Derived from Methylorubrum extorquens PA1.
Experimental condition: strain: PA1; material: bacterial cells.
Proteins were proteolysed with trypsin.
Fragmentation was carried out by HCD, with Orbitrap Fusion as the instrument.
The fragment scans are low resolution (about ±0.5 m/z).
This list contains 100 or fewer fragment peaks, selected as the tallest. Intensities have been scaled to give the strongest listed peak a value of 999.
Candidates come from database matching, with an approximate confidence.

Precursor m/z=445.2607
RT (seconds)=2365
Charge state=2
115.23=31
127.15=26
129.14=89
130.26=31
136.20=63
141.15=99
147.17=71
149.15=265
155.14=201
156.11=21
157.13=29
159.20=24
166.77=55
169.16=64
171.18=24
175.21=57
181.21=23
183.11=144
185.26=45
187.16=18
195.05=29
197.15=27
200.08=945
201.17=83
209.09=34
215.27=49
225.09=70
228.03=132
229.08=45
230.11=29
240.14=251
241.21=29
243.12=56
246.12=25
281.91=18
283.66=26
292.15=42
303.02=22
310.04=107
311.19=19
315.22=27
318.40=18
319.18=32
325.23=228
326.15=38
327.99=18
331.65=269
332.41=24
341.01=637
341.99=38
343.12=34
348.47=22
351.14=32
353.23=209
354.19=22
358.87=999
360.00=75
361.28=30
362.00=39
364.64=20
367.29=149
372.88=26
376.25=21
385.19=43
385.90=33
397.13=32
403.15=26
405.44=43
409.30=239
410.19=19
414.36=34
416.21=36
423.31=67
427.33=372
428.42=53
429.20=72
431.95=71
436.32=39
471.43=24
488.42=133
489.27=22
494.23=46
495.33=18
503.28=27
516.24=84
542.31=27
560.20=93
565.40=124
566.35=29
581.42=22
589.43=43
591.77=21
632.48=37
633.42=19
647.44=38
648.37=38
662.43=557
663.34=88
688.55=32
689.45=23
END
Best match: NIPAALYK (98%)
Modifications: none | Chemical formula: C42H68N10O11 | Precursor error: -0.1 ppm | Cleavages seen: 4 of 7 | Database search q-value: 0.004 | Measured neutral mass: 888.507 Da | Order not fixed by the main ion series: N1-I2, L6-Y7
Peak labels:
y1 147.17
y3 423.31
y5 565.40
y6 662.43
y6^2+ 331.65
b2 228.03
b3 325.23
y1-18 129.14
y2-18 292.15
a2 200.08
imm(Y) 136.20
y5 M+1 566.35
y6 M+1 663.34